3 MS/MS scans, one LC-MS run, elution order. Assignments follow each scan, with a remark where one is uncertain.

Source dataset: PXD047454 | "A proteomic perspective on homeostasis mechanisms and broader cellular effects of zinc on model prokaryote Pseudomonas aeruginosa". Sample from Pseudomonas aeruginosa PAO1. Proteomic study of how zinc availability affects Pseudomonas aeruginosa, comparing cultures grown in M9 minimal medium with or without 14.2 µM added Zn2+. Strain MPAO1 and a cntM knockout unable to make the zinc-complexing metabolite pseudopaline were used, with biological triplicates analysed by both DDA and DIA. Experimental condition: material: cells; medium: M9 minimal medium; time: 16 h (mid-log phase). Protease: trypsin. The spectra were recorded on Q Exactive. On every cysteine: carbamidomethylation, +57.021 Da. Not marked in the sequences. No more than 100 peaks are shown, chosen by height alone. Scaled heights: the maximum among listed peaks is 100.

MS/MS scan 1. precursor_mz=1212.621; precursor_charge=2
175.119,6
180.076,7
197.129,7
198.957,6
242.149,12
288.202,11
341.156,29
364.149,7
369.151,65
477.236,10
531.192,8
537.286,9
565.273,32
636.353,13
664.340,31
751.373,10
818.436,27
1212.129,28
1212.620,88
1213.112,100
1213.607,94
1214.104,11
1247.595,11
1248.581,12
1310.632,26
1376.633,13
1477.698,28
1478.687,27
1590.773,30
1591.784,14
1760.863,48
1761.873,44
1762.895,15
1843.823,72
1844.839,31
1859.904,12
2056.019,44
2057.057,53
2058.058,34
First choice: SSGHPVVGLITEWQDATGATEIR
P(correct): 0.90
Bond coverage: 10 of 22; Protein's organism: Pseudomonas aeruginosa; Order not shown by the fragments: S1-H4, P5-V6, G8-L9, W13-D15, A16-E21
Fragment annotation: 175.119 (y1), 197.129 (int(PV)), 288.202 (y2), 341.156 (a4), 369.151 (b4), 565.273 (b6), 664.340 (b7), 818.436 (y8), 1247.595 (y11), 1376.633 (y12), 1477.698 (y13), 1590.773 (y14), 1591.784 (y14 M+1), 1760.863 (y16), 1761.873 (y16 M+1)

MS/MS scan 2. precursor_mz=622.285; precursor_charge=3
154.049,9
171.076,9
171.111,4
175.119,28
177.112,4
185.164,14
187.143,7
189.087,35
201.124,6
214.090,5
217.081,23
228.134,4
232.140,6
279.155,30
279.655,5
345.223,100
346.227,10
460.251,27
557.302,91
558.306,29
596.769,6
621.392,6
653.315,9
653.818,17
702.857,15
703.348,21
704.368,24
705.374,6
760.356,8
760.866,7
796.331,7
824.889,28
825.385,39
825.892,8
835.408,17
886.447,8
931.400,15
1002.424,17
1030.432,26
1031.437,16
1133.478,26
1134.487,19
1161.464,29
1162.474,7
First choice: not identified

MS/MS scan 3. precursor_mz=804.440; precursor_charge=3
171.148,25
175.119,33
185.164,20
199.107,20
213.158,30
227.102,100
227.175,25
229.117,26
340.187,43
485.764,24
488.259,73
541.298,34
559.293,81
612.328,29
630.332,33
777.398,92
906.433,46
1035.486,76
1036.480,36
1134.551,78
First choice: VVDQVVALLPELVEEFAANAQR selected as M+1
P(correct): 0.90
Bond coverage: 9 of 21; Protein's organism: Pseudomonas aeruginosa; Order not shown by the fragments: V1-V5, V6-L12, N19-Q21
Fragment annotation: 171.148 (a2), 175.119 (y1), 185.164 (int(LV-CO)), 199.107 (int(PE-CO)), 213.158 (int(LV)), 227.102 (int(PE)), 227.175 (int(LL)), 229.117 (int(VE)), 340.187 (int(LPE)), 488.259 (y4), 541.298 (b5), 559.293 (y5), 630.332 (y6), 777.398 (y7), 906.433 (y8), 1035.486 (y9), 1134.551 (y10)